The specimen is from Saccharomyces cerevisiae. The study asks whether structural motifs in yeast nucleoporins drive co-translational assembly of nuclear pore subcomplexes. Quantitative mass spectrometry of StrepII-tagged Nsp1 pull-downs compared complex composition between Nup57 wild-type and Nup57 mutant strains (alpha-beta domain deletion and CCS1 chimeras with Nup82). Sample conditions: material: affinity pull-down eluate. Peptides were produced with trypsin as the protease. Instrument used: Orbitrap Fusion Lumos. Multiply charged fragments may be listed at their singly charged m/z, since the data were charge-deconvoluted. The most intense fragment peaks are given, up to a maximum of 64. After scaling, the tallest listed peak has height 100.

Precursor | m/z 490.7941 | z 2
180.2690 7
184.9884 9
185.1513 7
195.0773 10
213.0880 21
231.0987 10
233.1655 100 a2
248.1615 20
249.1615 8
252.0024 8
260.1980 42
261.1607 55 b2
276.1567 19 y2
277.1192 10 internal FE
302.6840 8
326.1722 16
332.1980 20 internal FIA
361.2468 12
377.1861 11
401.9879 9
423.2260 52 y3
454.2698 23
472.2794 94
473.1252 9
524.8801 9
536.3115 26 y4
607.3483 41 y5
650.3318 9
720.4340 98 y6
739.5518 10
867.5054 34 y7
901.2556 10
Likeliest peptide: LFIAIFEK (prob. 0.99)
Modifications: none
Molecular formula: C50H77N9O11
Calculated monoisotopic mass: 979.5743 Da
Precursor mass error: -0.6 ppm
Backbone bonds with an ion: 6 of 7
Protein's organism: Saccharomyces cerevisiae
Residues whose order the peaks leave open: E7-K8